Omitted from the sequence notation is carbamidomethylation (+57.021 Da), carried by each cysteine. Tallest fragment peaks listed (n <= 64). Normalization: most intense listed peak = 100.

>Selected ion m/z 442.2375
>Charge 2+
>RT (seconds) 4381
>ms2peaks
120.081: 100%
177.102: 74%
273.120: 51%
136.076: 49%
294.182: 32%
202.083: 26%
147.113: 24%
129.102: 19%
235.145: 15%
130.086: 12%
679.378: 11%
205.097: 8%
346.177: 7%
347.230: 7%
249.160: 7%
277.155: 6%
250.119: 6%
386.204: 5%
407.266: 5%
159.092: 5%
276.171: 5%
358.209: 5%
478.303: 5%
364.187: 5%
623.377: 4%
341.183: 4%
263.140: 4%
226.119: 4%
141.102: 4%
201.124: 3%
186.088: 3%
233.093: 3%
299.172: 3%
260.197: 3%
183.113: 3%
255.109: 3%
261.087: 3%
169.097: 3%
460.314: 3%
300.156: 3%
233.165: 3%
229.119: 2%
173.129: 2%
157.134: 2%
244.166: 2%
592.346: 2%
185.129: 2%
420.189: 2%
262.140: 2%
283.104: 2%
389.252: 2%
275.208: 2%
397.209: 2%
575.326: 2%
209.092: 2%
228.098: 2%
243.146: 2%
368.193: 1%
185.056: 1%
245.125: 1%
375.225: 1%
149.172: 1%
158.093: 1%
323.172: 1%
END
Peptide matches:
1. GFSNAIFK, high
Modifications: none | Error: +0.6 ppm | Explained intensity: 69% | Backbone bonds with an ion: 6 of 7 | Organism: Fusobacterium nucleatum
Fragment assignments: 120.081 = imm F | 129.102 = y1-H2O | 130.086 = y1-NH3 | 147.113 = y1 | 157.134 = internal-AI-CO | 158.093 = internal-NA-CO | 177.102 = a2 | 185.129 = internal-AI | 186.088 = internal-NA | 202.083 = internal-SN | 205.097 = b2 | 255.109 = internal-SNA-H2O | 273.120 = internal-SNA | 276.171 = y2-H2O | 277.155 = y2-NH3 | 294.182 = y2 | 299.172 = internal-NAI | 386.204 = internal-SNAI | 407.266 = y3 | 420.189 = internal-FSNA | 478.303 = y4 | 592.346 = y5 | 679.378 = y6

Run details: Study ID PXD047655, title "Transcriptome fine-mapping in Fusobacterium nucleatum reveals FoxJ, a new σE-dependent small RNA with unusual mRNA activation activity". The sample under study is from Fusobacterium nucleatum subsp. nucleatum ATCC 23726. The sample: strain: ATCC 23726; material: cells; genome: NZ_CP028109.1. Peptides were generated by digestion with trypsin. The fragmentation method was HCD, and the measurements were made on Orbitrap Fusion.